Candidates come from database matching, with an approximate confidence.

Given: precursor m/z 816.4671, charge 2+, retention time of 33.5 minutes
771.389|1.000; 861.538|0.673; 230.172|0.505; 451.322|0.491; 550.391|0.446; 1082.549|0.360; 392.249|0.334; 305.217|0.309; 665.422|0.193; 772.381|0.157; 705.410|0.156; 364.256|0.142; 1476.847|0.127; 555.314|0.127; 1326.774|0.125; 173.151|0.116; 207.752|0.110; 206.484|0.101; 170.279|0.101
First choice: [+304.2071]-SYTDPVDVK[+304.2071], 0.99
Share of listed intensity explained: 73%; Protein match: Thymocyte selection-associated high mobility group box protein TOX (Tox, Q66JW3); Residues: 336-344; Organism: Mus musculus; Neutral mass: 1630.920 Da
Peak annotations:
- 451.32: y1
- 550.39: y2
- 665.42: y3
- 861.54: y5
- 392.25: b1
- 555.31: b2
- 771.39: b4
- 1082.55: b7
- 364.26: a1
- 305.22: tag ion

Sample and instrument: The sample analysed here came from Mus musculus. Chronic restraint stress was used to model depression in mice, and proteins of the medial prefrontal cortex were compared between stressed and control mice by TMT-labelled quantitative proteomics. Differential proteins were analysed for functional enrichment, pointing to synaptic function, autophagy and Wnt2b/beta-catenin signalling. Experimental condition: material: medial prefrontal cortex. Digestion of the proteins employed trypsin. For these measurements the instrument was Orbitrap Fusion Lumos.